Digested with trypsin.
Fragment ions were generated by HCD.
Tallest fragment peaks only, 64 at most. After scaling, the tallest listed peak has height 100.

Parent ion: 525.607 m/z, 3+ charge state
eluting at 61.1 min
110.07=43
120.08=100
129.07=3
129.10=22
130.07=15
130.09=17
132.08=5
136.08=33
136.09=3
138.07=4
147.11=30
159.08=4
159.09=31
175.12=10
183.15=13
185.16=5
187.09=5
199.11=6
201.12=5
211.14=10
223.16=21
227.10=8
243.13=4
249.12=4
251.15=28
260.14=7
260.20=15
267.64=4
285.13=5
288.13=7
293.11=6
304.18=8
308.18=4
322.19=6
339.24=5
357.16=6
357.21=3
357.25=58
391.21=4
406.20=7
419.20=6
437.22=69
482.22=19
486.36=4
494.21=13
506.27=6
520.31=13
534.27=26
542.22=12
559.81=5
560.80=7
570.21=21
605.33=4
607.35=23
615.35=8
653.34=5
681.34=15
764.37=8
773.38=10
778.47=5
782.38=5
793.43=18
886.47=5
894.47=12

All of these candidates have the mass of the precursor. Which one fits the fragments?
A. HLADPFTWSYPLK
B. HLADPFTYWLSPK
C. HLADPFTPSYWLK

Candidate A: HLADPFTWSYPLK. The matched b and y ions number 15 for A, 10 for B and 11 for C.

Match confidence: 99%
Peak assignments:
* 120.08 = immonium F
* 437.22 = b4
* 357.25 = y3
* 110.07 = immonium H
* 136.08 = immonium Y
* 159.09 = immonium W
* 147.11 = y1
* 251.15 = b2
* 534.27 = b5
* 607.35 = y5
* 129.10 = y1-18
* 223.16 = a2
* 793.43 = y6
* 130.09 = y1-17
* 681.34 = b6
* 260.20 = y2
* 520.31 = y4
* 183.15 = internal PL-28
* 894.47 = y7
* 211.14 = internal PL
* 304.18 = y5^2
* 764.37 = b7-18
* 260.14 = internal TW-28
* 288.13 = internal TW
* 560.80 = y9-18^2
* 419.20 = b4-18
* 506.27 = a5
* 322.19 = b3
* 782.38 = b7
* 653.34 = a6
* 339.24 = y3-18
* 249.12 = internal FT
* 267.64 = b5^2